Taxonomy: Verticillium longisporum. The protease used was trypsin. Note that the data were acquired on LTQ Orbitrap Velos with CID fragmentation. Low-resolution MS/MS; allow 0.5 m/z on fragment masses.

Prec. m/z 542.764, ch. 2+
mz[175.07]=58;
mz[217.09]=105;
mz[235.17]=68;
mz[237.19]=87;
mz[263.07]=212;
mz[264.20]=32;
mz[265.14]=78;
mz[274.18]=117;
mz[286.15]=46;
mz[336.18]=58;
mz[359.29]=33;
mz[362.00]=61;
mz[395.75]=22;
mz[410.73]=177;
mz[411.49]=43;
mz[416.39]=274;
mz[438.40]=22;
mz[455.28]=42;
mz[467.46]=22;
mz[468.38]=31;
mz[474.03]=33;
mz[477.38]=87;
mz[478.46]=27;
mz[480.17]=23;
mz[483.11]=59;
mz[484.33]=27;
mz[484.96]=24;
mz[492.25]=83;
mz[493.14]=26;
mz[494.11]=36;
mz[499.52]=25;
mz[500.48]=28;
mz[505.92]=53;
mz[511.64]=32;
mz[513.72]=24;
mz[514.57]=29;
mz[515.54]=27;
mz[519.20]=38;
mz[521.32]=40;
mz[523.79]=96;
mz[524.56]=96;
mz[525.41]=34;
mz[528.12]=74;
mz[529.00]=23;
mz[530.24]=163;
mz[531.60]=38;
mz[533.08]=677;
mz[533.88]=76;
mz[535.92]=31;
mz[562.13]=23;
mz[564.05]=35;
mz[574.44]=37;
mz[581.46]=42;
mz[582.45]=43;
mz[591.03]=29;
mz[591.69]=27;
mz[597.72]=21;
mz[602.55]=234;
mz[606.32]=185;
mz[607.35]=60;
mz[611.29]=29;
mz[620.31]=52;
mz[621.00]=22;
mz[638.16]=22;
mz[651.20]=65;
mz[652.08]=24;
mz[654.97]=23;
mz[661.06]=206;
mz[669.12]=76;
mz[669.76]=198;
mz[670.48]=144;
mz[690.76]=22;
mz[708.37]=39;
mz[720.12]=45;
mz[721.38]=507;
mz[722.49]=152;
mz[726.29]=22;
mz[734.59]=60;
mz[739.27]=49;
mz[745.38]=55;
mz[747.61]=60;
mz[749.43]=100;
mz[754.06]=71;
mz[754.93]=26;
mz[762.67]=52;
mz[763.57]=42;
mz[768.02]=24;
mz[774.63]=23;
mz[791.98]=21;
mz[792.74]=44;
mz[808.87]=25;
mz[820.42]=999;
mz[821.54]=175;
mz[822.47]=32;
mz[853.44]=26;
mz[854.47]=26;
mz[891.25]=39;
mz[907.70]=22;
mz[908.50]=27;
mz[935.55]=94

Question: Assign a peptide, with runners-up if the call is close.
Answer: TYAFWGPSR [secure]

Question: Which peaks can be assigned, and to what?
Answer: 175.07 y1, 359.29 y3, 416.39 y4, 602.55 y5, 749.43 y6, 820.42 y7, 410.73 y7^2, 492.25 y8^2, 265.14 b2, 336.18 b3, 708.37 b6-H2O, 237.19 a2, 821.54 y7 isotope